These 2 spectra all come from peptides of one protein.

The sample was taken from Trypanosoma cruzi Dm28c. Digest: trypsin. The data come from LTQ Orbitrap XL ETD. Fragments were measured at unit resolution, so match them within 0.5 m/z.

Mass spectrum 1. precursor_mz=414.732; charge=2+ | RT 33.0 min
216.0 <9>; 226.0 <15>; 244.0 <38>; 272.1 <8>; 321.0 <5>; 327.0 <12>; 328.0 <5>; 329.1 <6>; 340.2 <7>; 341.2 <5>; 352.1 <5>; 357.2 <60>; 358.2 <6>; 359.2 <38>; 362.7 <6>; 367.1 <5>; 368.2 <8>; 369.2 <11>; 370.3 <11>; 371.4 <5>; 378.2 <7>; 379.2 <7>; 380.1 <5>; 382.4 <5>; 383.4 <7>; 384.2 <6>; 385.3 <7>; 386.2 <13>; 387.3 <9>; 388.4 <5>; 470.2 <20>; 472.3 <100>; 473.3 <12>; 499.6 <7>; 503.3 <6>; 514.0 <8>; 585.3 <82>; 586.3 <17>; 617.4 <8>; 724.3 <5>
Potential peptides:
1. NEILSPR	0.99
Peaks accounted for: y2 272.1, y3 359.2, y4 472.3, y5 585.3, b2 244.0, b3 357.2, b4 470.2, b2-H2O 226.0, b3-NH3 340.2, a2 216.0, a3 329.1, b3+i 358.2, y4+i 473.3, y5+i 586.3

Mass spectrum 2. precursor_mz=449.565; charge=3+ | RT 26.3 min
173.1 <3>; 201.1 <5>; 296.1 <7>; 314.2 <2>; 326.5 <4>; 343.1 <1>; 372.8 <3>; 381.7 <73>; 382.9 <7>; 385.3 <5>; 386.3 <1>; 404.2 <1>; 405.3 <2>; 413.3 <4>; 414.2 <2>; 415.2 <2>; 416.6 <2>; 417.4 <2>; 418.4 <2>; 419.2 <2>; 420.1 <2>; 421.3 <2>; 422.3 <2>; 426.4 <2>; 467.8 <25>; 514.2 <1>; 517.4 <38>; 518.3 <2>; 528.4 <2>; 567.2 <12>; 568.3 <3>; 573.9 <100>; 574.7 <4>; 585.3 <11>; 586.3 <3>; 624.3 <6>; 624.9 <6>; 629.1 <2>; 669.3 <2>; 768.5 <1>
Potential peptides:
1. VTIVGDPHEHSR	0.99
Peaks accounted for: y4 528.4, y6²⁺ 381.7, y8²⁺ 467.8, y9²⁺ 517.4, y10²⁺ 573.9, y11²⁺ 624.3, b2 201.1, b4 413.3, b6 585.3, y6-H2O²⁺ 372.8, b3-H2O 296.1, b6-H2O 567.2, a2 173.1, a4 385.3, b6-H2O+i 568.3, b6+i 586.3

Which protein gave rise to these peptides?
Sterol 14-alpha demethylase (CYP51, Q7Z1V1).

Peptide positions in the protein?
VTIVGDPHEHSR (77-88), NEILSPR (94-100).

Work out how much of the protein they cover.
4% (19 of 481 residues).